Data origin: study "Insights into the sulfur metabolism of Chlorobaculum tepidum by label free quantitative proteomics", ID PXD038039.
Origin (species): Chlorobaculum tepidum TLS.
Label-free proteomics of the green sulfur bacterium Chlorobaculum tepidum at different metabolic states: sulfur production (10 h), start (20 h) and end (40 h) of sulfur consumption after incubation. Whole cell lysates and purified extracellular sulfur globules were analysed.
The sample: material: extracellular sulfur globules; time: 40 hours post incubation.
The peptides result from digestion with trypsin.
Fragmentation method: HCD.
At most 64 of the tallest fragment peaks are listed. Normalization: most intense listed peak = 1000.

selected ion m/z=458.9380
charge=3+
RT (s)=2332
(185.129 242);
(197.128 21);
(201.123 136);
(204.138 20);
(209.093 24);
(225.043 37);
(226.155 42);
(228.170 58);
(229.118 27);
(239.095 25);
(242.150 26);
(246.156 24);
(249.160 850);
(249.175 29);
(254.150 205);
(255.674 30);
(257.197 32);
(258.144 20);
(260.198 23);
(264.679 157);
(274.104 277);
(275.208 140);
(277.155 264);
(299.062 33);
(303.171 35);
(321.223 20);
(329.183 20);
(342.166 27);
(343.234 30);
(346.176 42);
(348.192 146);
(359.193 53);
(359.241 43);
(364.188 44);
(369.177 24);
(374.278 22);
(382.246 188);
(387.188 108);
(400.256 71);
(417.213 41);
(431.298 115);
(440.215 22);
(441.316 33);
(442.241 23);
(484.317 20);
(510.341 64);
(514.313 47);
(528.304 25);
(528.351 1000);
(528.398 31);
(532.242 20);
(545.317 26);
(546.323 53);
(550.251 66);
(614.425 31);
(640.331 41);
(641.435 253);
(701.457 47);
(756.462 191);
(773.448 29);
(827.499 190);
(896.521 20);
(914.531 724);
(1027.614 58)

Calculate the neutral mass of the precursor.
Mass (neutral) 1373.792 Da, computed as (m/z − 1.00728) × 3.

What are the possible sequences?
1) AIYLSADIPGVKK, secure

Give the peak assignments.
185.129: b2; 201.123: internal-LS; 228.170: internal-VK; 229.118: internal-DI; 249.160: internal-IY-CO; 254.150: internal-PGV; 257.197: y2-H2O; 264.679: y5++; 274.104: internal-SAD; 275.208: y2; 277.155: internal-IY; 321.223: y6++; 346.176: internal-YLS-H2O; 348.192: b3; 364.188: internal-YLS; 374.278: y3; 382.246: internal-PGVK; 387.188: internal-LSAD; 431.298: y4; 514.313: y10++; 528.351: y5; 641.435: y6; 756.462: y7; 827.499: y8; 896.521: y9-H2O; 914.531: y9; 1027.614: y10

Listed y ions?
y2, y3, y4, y5, y6, y7, y8, y9 and y10.

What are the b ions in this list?
b2 and b3.